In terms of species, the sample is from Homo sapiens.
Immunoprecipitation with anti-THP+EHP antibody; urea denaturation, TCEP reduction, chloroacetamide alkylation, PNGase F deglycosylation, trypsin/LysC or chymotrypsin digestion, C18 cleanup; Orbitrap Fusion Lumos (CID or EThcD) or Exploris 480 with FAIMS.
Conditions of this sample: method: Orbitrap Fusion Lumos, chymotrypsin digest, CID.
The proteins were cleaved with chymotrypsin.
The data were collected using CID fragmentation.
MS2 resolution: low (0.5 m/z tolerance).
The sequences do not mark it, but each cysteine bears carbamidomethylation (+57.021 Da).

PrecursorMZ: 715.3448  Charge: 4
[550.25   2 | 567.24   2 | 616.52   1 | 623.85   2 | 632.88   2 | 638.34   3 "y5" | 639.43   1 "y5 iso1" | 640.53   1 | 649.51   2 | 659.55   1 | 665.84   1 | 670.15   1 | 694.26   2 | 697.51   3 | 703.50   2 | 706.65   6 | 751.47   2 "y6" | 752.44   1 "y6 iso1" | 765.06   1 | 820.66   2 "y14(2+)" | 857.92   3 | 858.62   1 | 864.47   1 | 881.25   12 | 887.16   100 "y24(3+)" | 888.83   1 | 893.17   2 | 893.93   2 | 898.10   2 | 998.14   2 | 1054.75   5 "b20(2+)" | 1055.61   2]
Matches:
* TVSGTDCVAKEATEAAKCN(+0.98)LLAEKQY 70%
Measured neutral mass: 2857.350 Da